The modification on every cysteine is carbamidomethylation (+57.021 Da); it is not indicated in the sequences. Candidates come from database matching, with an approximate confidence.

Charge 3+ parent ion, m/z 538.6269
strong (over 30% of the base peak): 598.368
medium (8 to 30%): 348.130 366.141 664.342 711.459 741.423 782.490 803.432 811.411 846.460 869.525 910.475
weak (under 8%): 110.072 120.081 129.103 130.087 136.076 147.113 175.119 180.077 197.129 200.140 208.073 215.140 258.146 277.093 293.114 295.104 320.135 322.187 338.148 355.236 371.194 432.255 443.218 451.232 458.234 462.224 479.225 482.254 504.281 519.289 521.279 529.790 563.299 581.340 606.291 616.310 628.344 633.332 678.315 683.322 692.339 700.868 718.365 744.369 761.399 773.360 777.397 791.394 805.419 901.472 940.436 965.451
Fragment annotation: 175.119 -> y1+, 432.255 -> y4+, 519.289 -> y5+, 633.332 -> y6+, 761.399 -> y7+, 355.236 -> b3+, 616.310 -> y6-NH3+, 744.369 -> y7-NH3+
Match: LLQLEQQQNSGLSR [very likely, 90%]
Elemental formula: C67H116N22O24; Theoretical neutral mass: 1612.8533 Da; Error: +3.5 ppm; Share of listed intensity explained: 7%; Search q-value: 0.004; Protein: Nucleolar protein NOP5, putative (BN1205_043760, B9QF67); Protein positions: 420-433; Residues whose order the peaks leave open: L1-Q3, L4-Q7, G11-S13

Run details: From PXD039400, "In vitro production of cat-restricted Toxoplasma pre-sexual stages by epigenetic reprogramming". The study's record names Homo sapiens and Toxoplasma gondii RH. The sample: strain: RH AP2XII-1 mAID / AP2XI-2 mAID; material: infected human foreskin fibroblast cells; genotype: AP2XII-1 and AP2XI-2 conditional double knockdown (auxin-inducible degron); treatment: indole-3-acetic acid (AP2 depletion); time: 48 h; medium: DMEM with 10% fetal bovine serum. Digested with trypsin. Spectrometer: Q Exactive HF.